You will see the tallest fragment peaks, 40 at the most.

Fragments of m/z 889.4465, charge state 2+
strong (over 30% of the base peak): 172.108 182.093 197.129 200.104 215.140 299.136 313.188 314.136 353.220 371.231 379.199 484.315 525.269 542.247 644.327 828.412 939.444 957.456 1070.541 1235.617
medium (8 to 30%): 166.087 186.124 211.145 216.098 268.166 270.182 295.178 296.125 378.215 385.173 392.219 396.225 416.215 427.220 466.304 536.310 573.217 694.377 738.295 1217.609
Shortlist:
  QALTEPSELDTGKELF (highly likely)
Chemical formula: C78H124N18O29
Mass error: +0.2 ppm
Intensity explained: 50%
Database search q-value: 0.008
Measured neutral mass: 1776.878 Da
Peaks accounted for: 166.087 y1 | 172.108 a2 | 182.093 b2-H2O | 200.104 b2 | 295.178 b3-H2O | 296.125 int EPS-H2O | 313.188 b3 | 314.136 int EPS | 353.220 int KEL-H2O | 371.231 int KEL | 396.225 b4-H2O | 416.215 int TGKE | 427.220 int PSEL | 525.269 b5-H2O | 536.310 y4 | 542.247 int PSELD | 694.377 y6 | 1217.609 y11-H2O | 1235.617 y11

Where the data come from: The sample was taken from Caenorhabditis elegans. Sample details: strain: syp-4::ha(ie29); gfp::cosa-1(meIs8); genotype: HA-tagged SYP-4, GFP-tagged COSA-1; material: meiotic nuclei from germline; time: young adult (48 hours after L1); medium: peptone-enriched nematode growth medium with E. coli OP50; treatment: bait: anti-HA antibody (SYP-4::HA); extract: anti-HA immunoprecipitation, in-gel digestion. The sample was digested using chymotrypsin.